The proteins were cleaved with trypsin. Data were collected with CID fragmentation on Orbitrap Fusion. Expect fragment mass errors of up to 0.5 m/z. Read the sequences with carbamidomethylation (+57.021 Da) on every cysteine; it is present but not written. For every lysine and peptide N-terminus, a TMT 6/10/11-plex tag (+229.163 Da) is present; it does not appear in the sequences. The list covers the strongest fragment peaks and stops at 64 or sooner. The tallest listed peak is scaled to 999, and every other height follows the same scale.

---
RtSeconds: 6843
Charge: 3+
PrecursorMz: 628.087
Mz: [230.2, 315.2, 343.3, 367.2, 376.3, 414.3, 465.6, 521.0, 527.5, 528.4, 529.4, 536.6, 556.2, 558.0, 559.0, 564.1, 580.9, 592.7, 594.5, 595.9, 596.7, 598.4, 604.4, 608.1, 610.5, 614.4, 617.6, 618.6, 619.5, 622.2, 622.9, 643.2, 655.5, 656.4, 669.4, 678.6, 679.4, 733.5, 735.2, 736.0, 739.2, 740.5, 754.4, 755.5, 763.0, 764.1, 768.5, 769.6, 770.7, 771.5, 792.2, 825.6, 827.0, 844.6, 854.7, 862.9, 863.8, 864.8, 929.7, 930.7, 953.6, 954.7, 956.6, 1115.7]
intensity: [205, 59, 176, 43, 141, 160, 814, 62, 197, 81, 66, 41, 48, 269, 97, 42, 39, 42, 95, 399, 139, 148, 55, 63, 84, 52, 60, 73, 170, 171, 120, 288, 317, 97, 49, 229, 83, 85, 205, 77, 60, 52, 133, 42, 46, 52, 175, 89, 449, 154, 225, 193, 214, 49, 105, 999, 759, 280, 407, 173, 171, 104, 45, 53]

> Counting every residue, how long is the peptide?
12 amino acid residues.

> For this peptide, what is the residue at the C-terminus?
The residue is lysine (K).

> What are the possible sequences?
LALAGIGQPVKK (near certain)

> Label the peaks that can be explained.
[(315.2, "a(1)"), (343.3, "b(1)"), (376.3, "y(1)"), (414.3, "b(2)"), (465.6, "y(4)(2+)"), (527.5, "b(3)"), (528.4, "b(3) isotope"), (558.0, "y(6)(2+)"), (598.4, "b(4)"), (614.4, "y(7)(2+)"), (622.2, "parent-H2O(3+)"), (643.2, "y(8)(2+)"), (655.5, "b(5)"), (656.4, "b(5) isotope"), (678.6, "y(9)(2+)"), (733.5, "y(2)"), (735.2, "y(10)(2+)"), (754.4, "b(11)(2+)"), (768.5, "b(6)"), (769.6, "b(6) isotope"), (770.7, "y(11)(2+)"), (825.6, "b(7)"), (929.7, "y(4)"), (930.7, "y(4) isotope"), (953.6, "b(8)"), (954.7, "b(8) isotope")]

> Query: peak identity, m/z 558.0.
The ion observed at m/z 558.0 is y(6)(2+). It represents the last 6 residues (GQPVKK), charge 2+.

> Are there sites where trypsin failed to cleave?
1 found, after K11.

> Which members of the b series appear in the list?
b1, b2, b3, b4, b5, b6, b7, b8 and b11.